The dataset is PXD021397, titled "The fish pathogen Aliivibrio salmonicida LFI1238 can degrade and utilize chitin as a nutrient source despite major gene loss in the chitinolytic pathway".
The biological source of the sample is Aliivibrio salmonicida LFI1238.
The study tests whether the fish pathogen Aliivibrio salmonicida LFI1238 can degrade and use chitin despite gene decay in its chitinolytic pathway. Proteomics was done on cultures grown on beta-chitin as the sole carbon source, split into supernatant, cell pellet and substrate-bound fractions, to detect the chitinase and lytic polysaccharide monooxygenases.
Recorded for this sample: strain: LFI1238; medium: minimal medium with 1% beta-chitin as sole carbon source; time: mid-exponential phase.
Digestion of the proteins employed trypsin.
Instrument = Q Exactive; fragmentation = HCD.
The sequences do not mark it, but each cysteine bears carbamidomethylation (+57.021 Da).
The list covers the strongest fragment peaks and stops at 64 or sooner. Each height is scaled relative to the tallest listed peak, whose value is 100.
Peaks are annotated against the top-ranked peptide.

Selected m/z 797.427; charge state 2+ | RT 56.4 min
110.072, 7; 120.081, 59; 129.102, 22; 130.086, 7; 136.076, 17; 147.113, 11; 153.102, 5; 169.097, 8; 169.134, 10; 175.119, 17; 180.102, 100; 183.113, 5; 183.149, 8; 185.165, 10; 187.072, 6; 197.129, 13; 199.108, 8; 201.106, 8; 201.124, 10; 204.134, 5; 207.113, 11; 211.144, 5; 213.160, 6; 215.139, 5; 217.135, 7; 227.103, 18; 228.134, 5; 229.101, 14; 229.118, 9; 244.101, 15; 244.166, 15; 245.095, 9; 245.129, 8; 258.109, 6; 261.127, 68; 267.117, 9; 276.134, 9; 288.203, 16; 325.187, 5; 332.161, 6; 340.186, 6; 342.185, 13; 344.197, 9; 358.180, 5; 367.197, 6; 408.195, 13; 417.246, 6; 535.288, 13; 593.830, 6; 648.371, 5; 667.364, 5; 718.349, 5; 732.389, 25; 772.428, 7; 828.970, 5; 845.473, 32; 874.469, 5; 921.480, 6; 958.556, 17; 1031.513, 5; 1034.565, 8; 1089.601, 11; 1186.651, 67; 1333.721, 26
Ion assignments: F immonium at 120.081, y1+ at 175.119, int(IS-H2O) at 183.113, b2-CH4SO+ at 197.129, int(PM-CO) at 201.106, int(IS) at 201.124, int(FP-CO) at 217.135, int(PM) at 229.101, int(VE) at 229.118, int(FP) at 245.129, b2+ at 261.127, y2+ at 288.203, int(PMI) at 342.185, b3-CH4SO+ at 344.197, b3+ at 408.195, y3+ at 417.246, y10++ at 593.830, y11++ at 667.364, y6+ at 732.389, y7+ at 845.473, y8+ at 958.556, y9+ at 1089.601, y10+ at 1186.651, y11+ at 1333.721
Candidates:
- IM[Oxidation]FPMIISVEEIR (prob. 99%)
Modified residues: oxidation on M2
Chemical formula: C72H120N16O20S2
Share of listed intensity explained: 52%
Cleavages seen: 9 of 12
Residues whose order the peaks leave open: I1-M2, S8-E10